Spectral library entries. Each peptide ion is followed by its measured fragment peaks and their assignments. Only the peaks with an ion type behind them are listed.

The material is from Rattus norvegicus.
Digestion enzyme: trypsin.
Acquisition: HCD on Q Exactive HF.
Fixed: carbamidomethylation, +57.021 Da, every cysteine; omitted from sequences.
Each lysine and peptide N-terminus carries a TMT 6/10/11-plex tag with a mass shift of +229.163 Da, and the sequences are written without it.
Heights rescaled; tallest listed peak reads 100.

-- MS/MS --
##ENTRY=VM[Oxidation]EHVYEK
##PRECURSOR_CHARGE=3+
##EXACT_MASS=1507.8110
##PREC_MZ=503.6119
# m/z (Th)	abundance [%]	assignment
110.072	100	Imm-H
136.076	63	Imm-Y
230.170	45	whole tag
371.692	36	b4 2+
376.276	70	y1
487.311	22	y2-H2O
505.322	51	y2
541.319	17	b3-CH4SO
605.317	13	b3
668.384	74	y3
678.377	15	b4-CH4SO
742.375	12	b4
767.456	16	y4
Estimated confidence: 0.99